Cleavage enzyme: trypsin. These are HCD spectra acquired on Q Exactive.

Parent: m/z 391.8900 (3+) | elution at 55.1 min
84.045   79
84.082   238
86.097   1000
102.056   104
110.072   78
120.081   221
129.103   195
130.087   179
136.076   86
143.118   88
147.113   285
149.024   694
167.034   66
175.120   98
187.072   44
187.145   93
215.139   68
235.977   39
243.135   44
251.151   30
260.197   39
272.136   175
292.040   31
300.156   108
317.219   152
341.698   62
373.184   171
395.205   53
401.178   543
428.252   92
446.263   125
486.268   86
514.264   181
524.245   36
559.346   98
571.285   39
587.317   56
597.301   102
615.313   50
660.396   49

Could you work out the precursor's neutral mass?
It comes to 1172.648 Da, via (m/z − 1.00728) × 3.

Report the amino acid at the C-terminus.
K (lysine).

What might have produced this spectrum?
#1 RDELTLEGIK: 99%

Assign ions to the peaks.
y1 at 147.113, y2 at 260.197, y3 at 317.219, y4 at 446.263, y5 at 559.346, y6 at 660.396, b2 at 272.136, b3 at 401.178, b4 at 514.264, b5 at 615.313, y1-H2O at 129.103, y1-NH3 at 130.087, y4-H2O at 428.252, b5-H2O at 597.301, a3 at 373.184, a4 at 486.268, a5 at 587.317, internal EG at 187.072, internal LT-CO at 187.145, internal LT at 215.139, internal EL at 243.135, internal LEG at 300.156, immonium E-H2O at 84.045, immonium K-NH3 at 84.082, immonium L/I at 86.097, immonium E at 102.056